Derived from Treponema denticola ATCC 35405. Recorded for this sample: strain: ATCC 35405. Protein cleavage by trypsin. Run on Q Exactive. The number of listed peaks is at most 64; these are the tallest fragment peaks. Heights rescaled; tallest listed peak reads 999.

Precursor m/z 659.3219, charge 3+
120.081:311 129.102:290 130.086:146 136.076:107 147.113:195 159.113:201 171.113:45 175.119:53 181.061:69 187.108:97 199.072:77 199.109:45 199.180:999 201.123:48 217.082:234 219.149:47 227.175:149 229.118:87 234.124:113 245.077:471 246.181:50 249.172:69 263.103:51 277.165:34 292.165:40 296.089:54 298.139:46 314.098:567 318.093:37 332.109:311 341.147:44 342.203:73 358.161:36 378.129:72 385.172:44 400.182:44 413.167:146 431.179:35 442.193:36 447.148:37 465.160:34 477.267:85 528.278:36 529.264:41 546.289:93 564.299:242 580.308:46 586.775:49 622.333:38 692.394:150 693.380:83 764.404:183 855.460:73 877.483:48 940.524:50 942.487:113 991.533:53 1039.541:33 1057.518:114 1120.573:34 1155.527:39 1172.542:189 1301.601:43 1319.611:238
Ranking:
1. LIDESVFDDSYKSGSSVK	confident
Mods: none
Precursor mass error: +0.8 ppm
Share of listed intensity explained: 80%
Bonds covered: 12 of 17
Precursor neutral mass: 1974.944 Da
Order not fixed by the main ion series: E4-V6, G14-S16
Annotation:
| m/z | ion |
|---|---|
| 120.08 | immonium F |
| 129.10 | y1-H2O |
| 130.09 | y1-NH3 |
| 136.08 | immonium Y |
| 147.11 | y1 |
| 159.11 | SV-CO internal |
| 187.11 | SV internal |
| 199.07 | ES-H2O internal |
| 199.18 | a2 |
| 201.12 | ID-CO internal |
| 217.08 | ES internal |
| 227.18 | b2 |
| 229.12 | ID internal |
| 245.08 | DE internal |
| 246.18 | y2 |
| 263.10 | FD internal |
| 292.17 | YK internal |
| 314.10 | DES-H2O internal |
| 318.09 | DDS internal |
| 332.11 | DES internal |
| 342.20 | b3 |
| 358.16 | IDE internal |
| 378.13 | FDD internal |
| 431.18 | DESV internal |
| 465.16 | FDDS internal |
| 477.27 | y5 |
| 529.26 | y10++ |
| 546.29 | y6-H2O |
| 564.30 | y6 |
| 586.78 | y11++ |
| 692.39 | y7 |
| 855.46 | y8 |
| 942.49 | y9 |
| 1057.52 | y10 |
| 1155.53 | y11-NH3 |
| 1172.54 | y11 |
| 1301.60 | y12-H2O |
| 1319.61 | y12 |